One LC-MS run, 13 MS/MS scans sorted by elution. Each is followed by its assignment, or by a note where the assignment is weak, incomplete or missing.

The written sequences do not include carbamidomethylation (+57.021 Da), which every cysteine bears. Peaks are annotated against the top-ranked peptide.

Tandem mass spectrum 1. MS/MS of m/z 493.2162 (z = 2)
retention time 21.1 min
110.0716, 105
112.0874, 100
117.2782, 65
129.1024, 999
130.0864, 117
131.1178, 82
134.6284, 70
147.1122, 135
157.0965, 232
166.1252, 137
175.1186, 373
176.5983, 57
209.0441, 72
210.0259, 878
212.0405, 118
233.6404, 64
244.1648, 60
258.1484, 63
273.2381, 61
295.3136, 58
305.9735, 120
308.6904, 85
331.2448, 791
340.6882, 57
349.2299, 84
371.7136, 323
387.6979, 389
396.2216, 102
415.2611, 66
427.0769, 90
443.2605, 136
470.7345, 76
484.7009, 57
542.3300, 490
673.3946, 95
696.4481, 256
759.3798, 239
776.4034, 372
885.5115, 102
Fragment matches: none
Peptide call: not identified

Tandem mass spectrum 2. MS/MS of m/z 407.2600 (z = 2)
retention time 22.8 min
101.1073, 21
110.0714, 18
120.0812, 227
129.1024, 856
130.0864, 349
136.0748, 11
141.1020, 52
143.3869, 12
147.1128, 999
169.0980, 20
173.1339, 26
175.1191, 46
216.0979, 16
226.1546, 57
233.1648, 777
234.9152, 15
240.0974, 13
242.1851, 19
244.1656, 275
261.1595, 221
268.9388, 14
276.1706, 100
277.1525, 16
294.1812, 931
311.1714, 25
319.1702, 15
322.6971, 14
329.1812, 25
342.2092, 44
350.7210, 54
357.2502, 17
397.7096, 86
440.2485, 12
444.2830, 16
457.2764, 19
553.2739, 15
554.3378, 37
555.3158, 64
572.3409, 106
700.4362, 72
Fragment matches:
101.11  immonium K
129.10  y1-H2O
130.09  y1-NH3
147.11  y1
226.15  y2-H2O
242.19  b2
244.17  y2
311.17  QSL-H2O internal
329.18  QSL internal
342.21  y6-NH3^2+
350.72  y6^2+
357.25  y3
440.25  b4-NH3
444.28  y4
457.28  b4
555.32  y5-NH3
572.34  y5
700.44  y6
Peptide call: LKQSLPK
Probability: 90%
Runners-up: -
Calculated monoisotopic mass: 812.5120 Da

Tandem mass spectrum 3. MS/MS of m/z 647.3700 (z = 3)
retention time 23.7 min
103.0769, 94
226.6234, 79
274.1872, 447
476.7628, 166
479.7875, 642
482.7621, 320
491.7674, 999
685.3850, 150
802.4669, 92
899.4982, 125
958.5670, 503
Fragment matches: none
Peptide call: no peptide assigned

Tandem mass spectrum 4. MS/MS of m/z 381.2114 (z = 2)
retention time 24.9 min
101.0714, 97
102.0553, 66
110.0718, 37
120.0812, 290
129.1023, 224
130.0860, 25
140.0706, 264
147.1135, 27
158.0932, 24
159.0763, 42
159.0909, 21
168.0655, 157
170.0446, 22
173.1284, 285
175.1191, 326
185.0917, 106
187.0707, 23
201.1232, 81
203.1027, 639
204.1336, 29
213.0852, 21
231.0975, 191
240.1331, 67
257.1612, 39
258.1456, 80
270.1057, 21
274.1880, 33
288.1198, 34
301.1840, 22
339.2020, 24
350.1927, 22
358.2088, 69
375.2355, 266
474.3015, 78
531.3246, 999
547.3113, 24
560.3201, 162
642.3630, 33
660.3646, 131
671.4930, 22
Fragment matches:
102.06  immonium E
158.09  y1-NH3
159.08  EG-CO internal
173.13  VT-CO internal
175.12  y1
187.07  EG internal
201.12  VT internal
203.10  a2
213.09  b2-H2O
231.10  b2
240.13  GVT-H2O internal
257.16  y2-NH3
258.15  GVT internal
270.11  b3-H2O
274.19  y2
288.12  b3
358.21  y3-NH3
375.24  y3
474.30  y4
531.32  y5
642.36  y6-H2O
660.36  y6
Peptide call: TEGVTVR
Probability: 99%
Runners-up: -
Calculated monoisotopic mass: 760.4079 Da

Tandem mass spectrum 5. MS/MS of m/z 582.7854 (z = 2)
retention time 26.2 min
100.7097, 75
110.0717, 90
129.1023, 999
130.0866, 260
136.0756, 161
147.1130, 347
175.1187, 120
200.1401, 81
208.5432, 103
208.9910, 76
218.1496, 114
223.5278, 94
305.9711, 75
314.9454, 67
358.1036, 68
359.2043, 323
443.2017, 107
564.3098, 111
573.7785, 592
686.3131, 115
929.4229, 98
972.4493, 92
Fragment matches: none
Peptide call: no confident match

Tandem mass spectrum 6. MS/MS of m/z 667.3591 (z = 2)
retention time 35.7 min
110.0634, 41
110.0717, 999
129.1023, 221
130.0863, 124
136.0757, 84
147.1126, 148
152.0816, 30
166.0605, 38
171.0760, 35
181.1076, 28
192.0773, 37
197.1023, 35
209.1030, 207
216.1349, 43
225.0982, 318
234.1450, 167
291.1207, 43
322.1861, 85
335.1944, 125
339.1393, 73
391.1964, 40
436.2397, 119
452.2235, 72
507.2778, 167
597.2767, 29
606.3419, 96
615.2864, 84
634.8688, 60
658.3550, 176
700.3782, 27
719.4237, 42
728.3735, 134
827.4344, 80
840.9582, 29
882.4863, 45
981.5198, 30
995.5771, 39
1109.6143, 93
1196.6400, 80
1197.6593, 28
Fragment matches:
110.07  immonium H
129.10  y1-H2O
130.09  y1-NH3
136.08  immonium Y
147.11  y1
197.10  a2
216.13  y2-H2O
225.10  b2
234.15  y2
335.19  y3
339.14  b3
391.20  NLY internal
436.24  y4
452.22  b4
507.28  y5
597.28  b5-H2O
606.34  y6
615.29  b5
658.36  precursor-H2O^2+
700.38  a6
719.42  y7
728.37  b6
827.43  b7
882.49  y8
981.52  b9-H2O
995.58  y9
1109.61  y10
1196.64  y11
Peptide call: HSNLYLVATTSK
Probability: 99%
Runners-up: -
Calculated monoisotopic mass: 1332.7038 Da

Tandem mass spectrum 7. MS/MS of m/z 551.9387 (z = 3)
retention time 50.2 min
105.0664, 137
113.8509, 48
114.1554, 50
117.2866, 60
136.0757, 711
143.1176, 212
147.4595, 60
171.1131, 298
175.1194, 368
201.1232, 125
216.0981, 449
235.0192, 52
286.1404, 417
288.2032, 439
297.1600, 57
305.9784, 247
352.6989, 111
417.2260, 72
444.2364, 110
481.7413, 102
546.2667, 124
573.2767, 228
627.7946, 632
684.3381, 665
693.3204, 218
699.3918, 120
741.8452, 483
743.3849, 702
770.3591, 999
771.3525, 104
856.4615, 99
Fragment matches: none
Peptide call: no confident match

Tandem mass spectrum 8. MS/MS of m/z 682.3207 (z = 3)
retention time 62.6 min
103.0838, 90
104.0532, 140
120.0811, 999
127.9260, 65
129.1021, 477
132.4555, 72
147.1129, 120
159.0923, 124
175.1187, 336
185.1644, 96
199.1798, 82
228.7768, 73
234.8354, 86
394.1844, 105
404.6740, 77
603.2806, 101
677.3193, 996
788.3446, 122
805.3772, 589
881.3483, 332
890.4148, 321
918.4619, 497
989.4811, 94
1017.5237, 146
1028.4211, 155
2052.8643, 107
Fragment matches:
104.05  immonium M
120.08  immonium F
159.09  immonium W
175.12  y1
603.28  b5
677.32  y5
788.34  y6-NH3
805.38  y6
881.35  b7
918.46  y7
1017.52  y8
1028.42  b8
Peptide call: MKIDDM[Oxidation]MFVLQGQWMR
Probability: 50%
Runners-up: MKIDDMM[Oxidation]FVLQGQWMR - 35%

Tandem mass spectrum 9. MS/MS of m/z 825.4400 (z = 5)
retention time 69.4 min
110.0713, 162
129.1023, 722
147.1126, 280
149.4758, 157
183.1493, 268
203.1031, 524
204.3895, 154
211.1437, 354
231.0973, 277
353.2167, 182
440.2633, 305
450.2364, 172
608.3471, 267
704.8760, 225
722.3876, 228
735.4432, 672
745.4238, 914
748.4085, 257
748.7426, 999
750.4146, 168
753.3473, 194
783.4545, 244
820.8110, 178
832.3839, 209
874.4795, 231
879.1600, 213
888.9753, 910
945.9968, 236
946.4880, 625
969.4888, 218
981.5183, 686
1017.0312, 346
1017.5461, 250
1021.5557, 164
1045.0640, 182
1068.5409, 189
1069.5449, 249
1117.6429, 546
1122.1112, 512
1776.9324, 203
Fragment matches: none
Peptide call: no reliable match

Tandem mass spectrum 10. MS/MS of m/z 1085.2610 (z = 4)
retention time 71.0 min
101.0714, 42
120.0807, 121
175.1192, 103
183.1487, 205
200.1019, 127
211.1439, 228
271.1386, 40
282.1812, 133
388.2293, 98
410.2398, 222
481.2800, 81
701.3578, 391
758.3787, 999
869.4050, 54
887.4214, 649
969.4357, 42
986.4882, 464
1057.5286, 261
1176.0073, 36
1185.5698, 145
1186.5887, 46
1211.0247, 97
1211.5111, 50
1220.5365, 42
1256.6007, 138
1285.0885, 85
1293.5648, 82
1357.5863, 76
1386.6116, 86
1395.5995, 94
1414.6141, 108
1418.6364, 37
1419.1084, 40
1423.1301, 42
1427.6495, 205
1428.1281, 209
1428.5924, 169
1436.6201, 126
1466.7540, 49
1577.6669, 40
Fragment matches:
101.07  immonium Q
120.08  immonium F
175.12  y1
183.15  PL-CO internal
200.10  AQ internal
211.14  PL internal
271.14  AQA internal
282.18  PLA internal
388.23  y3
410.24  PLAQ internal
701.36  y6
758.38  y7
869.41  y8-H2O
887.42  y8
986.49  y9
1057.53  y10
1176.01  b20-NH3^2+
1185.57  y11
1211.02  b21-H2O^2+
1211.51  b21-NH3^2+
1256.60  y12
1293.56  b22^2+
1357.59  b23^2+
1427.65  b25-H2O^2+
1428.13  b25-NH3^2+
1436.62  b25^2+
1466.75  y14
Peptide call: EMQENDASM[Oxidation]RDVVFNYLHATAFQGTPLAQAVEGPSENVR
Probability: 50%
Runners-up: EM[Oxidation]QENDASMRDVVFNYLHATAFQGTPLAQAVEGPSENVR - 40%

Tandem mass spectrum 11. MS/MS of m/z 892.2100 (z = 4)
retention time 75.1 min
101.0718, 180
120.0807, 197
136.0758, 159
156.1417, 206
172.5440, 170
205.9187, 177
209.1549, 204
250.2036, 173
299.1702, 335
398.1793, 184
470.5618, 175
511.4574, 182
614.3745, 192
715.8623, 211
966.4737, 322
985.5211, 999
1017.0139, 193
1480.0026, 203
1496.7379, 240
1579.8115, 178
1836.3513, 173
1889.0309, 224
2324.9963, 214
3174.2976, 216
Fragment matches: none
Peptide call: not identified

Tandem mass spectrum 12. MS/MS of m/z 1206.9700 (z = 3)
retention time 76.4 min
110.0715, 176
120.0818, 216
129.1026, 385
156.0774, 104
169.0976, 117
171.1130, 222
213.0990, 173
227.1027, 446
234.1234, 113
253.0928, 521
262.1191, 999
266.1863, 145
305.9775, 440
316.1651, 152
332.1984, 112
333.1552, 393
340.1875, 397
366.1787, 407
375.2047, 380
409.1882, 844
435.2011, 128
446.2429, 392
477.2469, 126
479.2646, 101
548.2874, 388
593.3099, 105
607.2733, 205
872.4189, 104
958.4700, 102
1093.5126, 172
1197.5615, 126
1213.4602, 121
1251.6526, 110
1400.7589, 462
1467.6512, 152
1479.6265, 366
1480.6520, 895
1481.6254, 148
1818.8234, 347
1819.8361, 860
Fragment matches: none
Peptide call: none found

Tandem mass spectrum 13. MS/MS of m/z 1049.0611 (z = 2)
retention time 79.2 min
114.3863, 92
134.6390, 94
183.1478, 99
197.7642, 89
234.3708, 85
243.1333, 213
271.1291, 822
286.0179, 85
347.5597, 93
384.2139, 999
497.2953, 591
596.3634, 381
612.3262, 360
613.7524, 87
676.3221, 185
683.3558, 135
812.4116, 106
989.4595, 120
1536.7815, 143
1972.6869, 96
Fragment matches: none
Peptide call: not identified

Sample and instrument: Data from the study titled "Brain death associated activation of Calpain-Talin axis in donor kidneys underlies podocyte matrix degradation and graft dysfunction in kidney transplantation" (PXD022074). The sample comes from Homo sapiens. Peptides were produced with trypsin as the protease. The instrument used was Q Exactive HF.